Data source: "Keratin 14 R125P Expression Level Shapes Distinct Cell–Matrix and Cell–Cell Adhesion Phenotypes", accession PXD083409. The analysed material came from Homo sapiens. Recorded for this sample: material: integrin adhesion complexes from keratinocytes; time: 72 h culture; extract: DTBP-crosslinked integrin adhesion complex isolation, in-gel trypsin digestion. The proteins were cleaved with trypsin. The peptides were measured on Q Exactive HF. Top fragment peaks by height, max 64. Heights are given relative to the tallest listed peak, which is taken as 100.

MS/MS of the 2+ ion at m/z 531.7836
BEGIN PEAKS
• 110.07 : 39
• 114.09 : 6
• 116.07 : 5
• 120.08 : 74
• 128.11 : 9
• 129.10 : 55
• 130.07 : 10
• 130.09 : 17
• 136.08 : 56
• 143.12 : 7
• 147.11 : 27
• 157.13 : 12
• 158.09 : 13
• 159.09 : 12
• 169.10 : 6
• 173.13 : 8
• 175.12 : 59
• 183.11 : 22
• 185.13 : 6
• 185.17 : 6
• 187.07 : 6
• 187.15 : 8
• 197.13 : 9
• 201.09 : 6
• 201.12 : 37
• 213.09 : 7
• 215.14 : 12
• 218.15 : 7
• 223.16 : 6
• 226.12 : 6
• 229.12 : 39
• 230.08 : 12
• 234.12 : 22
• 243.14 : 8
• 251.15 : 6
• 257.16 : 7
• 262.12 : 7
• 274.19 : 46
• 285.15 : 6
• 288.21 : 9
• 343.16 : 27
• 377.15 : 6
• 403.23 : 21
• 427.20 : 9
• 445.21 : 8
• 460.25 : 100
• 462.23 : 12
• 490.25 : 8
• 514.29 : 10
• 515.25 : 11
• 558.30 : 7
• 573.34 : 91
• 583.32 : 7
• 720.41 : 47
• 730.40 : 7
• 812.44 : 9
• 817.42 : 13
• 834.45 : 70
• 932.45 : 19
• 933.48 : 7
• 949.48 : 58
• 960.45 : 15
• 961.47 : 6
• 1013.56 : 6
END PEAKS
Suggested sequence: LDNFLGEVR (99%)
PTMs: none
Calculated monoisotopic mass: 1061.5506 Da
Mass error: +2.0 ppm
Bonds covered: 8 of 8
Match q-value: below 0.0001
Taxon: Homo sapiens
Assignments: immonium F 120.08, y1-NH3 158.09, y1 175.12, internal GE 187.07, a2 201.12, b2 229.12, internal DN 230.08, internal NF-CO 234.12, y2-NH3 257.16, internal NF 262.12, y2 274.19, b3 343.16, internal DNF 377.15, y3 403.23, y4 460.25, y5 573.34, y6 720.41, y7-NH3 817.42, y7 834.45, y8-NH3 932.45, y8 949.48